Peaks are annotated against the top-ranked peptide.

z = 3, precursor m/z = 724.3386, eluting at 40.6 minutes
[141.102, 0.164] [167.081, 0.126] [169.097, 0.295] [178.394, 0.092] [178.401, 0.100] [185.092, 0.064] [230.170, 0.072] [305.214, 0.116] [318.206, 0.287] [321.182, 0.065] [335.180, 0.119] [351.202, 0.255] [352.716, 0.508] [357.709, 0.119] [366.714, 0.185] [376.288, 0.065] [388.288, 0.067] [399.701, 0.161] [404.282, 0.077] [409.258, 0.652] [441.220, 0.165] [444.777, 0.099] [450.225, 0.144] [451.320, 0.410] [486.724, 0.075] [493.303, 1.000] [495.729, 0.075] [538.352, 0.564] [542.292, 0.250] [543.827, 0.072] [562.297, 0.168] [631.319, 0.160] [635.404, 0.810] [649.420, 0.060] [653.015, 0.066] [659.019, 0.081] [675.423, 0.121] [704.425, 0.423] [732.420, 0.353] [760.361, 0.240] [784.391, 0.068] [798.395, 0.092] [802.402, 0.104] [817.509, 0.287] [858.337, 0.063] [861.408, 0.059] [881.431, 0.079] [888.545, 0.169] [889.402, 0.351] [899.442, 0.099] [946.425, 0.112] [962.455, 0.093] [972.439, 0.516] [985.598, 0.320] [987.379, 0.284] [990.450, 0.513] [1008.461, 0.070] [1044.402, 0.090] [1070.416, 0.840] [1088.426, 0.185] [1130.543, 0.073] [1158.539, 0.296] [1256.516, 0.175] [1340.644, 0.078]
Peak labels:
493.303,y7-H3PO4++
1070.416,b6-H2O
635.404,y3
409.258,y5-H3PO4++
538.352,y2
990.450,b6-H3PO4
352.716,y4-H3PO4++
704.425,y4-H3PO4
451.320,y1
889.402,b5-H3PO4
985.598,y7-H3PO4
1158.539,b8-H3PO4
169.097,int. PA
817.509,y5-H3PO4
318.206,y3++
987.379,b5
542.292,y7++
760.361,b4-H3PO4
1088.426,b6
1256.516,b8
888.545,y6-H3PO4
562.297,b2
141.102,int. PA-CO
631.319,b3-H3PO4
167.081,int. PS-H2O
305.214,cleaved tag
802.402,y4
444.777,y6-H3PO4++
543.827,y8-H3PO4++
784.391,y4-H2O
185.092,int. PS
858.337,b4
Top hit: [+304.2071]-PC[+57.0215]S[+79.9663]EETPAIS[+79.9663]PSK[+304.2071]
Est. probability: 99%
Modified residues: a TMTpro tag on the N-terminus, carbamidomethylation on C2, phosphorylation on S3, phosphorylation on S10 and a TMTpro tag on K13; Formula: C74[13C]14H147N17[15N]4O35P2S; Precursor mass error: +1.1 ppm; Matched intensity: 72%; Precursor neutral mass: 2169.994 Da

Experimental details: The biological material was derived from Homo sapiens. Recorded for this sample: extract: phosphopeptide enrichment (Fe-NTA). The proteins had been digested by trypsin. Instrument: Orbitrap Fusion Lumos; fragmentation: HCD.